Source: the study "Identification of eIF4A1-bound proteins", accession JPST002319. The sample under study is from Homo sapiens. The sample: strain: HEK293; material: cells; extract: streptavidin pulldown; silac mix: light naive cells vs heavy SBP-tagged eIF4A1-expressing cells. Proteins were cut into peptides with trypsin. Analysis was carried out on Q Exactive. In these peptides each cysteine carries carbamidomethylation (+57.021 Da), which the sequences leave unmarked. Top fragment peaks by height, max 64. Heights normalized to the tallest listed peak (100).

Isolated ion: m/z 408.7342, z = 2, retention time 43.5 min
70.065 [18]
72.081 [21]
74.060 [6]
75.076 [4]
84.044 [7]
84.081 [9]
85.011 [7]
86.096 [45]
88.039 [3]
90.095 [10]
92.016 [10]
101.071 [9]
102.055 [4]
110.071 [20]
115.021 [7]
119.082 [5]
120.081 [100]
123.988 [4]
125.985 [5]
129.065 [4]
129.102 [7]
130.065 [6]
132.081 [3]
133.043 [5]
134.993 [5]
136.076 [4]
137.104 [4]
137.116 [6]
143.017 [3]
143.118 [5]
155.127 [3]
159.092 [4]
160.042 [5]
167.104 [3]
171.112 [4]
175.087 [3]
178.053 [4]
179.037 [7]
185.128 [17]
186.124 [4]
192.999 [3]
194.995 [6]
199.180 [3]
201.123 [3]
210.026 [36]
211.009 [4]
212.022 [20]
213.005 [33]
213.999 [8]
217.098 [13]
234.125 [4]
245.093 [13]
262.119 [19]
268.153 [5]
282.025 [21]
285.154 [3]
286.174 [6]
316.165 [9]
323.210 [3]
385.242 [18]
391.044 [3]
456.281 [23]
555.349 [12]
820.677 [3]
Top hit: FNVAVTR(+10.01) (confidence 99%)
PTMs: a heavy SILAC label on R7; Molecular formula: C30[13C]6H59N7[15N]4O10; Share of listed intensity explained: 36%; Cleavages seen: 5 of 6; Source protein: Helicase MOV-10 (MOV10, Q9HCE1); Protein positions: 905-911; Species: Homo sapiens; Neutral mass: 815.454 Da
Fragment matches: imm V at 72.081; imm T at 74.060; imm F at 120.081; y1 at 185.128; a2 at 234.125; b2-NH3 at 245.093; b2 at 262.119; internal NVA at 285.154; y2 at 286.174; y3 at 385.242; y4 at 456.281; y5 at 555.349